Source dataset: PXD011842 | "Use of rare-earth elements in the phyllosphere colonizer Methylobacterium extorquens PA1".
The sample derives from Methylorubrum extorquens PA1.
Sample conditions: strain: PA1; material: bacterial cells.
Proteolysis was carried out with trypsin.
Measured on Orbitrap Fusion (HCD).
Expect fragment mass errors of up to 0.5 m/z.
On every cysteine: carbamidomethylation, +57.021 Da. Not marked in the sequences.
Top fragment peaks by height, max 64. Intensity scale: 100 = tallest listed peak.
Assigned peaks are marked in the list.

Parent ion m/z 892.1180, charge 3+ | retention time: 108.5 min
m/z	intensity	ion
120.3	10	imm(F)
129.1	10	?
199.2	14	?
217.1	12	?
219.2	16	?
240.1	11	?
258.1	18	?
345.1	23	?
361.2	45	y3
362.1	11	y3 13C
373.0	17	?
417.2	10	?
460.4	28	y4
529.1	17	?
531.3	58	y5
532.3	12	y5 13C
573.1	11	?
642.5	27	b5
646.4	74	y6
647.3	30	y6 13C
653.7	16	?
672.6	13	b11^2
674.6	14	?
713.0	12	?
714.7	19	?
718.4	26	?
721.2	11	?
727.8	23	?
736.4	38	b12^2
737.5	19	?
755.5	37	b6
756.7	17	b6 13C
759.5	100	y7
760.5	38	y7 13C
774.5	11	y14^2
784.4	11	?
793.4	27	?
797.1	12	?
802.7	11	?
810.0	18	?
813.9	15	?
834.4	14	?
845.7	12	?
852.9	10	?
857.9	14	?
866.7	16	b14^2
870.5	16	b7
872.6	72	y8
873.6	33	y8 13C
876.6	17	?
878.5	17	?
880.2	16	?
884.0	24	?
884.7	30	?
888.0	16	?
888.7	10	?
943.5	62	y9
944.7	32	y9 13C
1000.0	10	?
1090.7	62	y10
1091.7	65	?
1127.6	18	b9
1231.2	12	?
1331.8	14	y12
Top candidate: DYHLLLDEQSEQIFAIIDAVGER
P(correct): 99%
Next best: none
PTMs: none; Chemical formula: C119H184N30O40; Error: +1.3 ppm; Observed mass: 2673.332 Da; Residues whose order the peaks leave open: D1-L5, E8-Q9, S10-E11, G21-R23